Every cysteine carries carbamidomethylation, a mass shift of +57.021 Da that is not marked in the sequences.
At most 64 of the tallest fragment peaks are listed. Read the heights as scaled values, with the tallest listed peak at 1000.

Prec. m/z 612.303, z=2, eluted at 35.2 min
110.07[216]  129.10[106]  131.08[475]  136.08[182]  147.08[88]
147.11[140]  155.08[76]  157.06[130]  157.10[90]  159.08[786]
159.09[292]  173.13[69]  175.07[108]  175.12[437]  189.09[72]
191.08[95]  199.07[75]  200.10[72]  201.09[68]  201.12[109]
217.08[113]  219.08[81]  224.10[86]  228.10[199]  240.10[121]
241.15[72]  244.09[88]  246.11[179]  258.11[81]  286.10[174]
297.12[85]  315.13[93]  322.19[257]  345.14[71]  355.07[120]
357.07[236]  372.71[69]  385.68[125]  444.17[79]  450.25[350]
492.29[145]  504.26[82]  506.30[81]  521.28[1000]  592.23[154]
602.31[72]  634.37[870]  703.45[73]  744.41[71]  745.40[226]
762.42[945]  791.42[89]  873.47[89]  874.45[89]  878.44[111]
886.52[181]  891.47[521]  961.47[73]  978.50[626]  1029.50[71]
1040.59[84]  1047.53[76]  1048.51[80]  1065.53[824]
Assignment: SASSEQLAQFR
Conf.: almost certain, 99%
PTMs: none; Monoisotopic mass: 1222.5942 Da; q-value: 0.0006; Residues whose order the peaks leave open: S1-A2
Interpreted peaks:
y1: 175.12
y2: 322.19
y3: 450.25
y4: 521.28
y5: 634.37
y6: 762.42
y7: 891.47
y8: 978.50
y9: 1065.53
b2: 159.08
b3: 246.11
y4-17: 504.26
y6-17: 745.40
y7-17: 874.45
y8-17: 961.47
y9-17: 1048.51
b3-18: 228.10
b4-18: 315.13
b5-18: 444.17
a2: 131.08
internal-SS-28: 147.08
internal-SS-18: 157.06
internal-SS: 175.07
internal-SE-28: 189.09
internal-SE-18: 199.07
internal-AQ: 200.10
internal-SE: 217.08
internal-EQ-18: 240.10
internal-EQ: 258.11
internal-SEQ: 345.14

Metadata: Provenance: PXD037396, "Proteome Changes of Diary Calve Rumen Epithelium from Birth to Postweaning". The sample derives from Bos taurus. The study follows how the rumen epithelium of dairy calves changes in protein make-up from birth to after weaning. Male Holstein calves were sampled at day 0, 30, 60 and 90 of age, five per age. Their rumen epithelium was profiled by label-free shotgun proteomics. Sample details: strain: Holstein; material: rumen epithelium. The proteins had been digested by trypsin. The measurements used Q Exactive HF as the mass spectrometer and HCD for fragmentation.